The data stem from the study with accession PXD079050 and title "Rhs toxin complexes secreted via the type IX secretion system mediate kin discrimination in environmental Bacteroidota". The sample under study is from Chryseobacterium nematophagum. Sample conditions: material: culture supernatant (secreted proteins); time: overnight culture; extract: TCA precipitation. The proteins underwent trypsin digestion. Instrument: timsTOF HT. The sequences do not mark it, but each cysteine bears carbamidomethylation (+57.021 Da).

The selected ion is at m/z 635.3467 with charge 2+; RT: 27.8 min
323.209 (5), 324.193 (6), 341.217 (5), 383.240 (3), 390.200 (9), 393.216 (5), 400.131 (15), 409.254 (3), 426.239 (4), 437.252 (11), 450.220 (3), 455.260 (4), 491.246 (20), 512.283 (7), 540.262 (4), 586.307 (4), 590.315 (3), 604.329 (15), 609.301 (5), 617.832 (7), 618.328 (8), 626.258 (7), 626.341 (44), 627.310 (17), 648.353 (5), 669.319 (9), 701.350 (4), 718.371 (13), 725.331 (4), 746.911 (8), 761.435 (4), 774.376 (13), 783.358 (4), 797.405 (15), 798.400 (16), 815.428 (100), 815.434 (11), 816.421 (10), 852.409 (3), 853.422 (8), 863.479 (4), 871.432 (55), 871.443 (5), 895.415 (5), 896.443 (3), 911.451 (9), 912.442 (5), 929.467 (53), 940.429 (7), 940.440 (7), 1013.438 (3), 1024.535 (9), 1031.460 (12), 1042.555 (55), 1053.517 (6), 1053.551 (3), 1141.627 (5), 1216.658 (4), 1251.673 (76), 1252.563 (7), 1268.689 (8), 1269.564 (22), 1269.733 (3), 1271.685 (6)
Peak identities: y3 +NEK at 390.200; y4 +T at 491.246; y5 +L at 604.329; y6 +N at 718.371; y7 +P at 815.428; y8 +N at 929.467; y9 +L at 1042.555; y10 +V at 1141.627; b3 +QVL at 341.217; b4 +N at 455.260; y6-NH3 at 701.350; y7-H2O at 797.405; y7-NH3 at 798.400; y8-H2O at 911.451; y8-NH3 at 912.442; y9-H2O at 1024.535; b3-H2O at 323.209; b3-NH3 at 324.193; b4-H2O at 437.252; b6-H2O at 648.353; b7-H2O at 761.435; prec-H2O²⁺ at 626.341; internal PNLTNE at 669.319
Call: QVLNPNLTNEK [confident]
Mods: none
Formula: C54H92N16O19
Calculated monoisotopic mass: 1268.6725 Da
Bonds covered: 8 of 10
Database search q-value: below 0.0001
Stretches of unproven order: N9-K11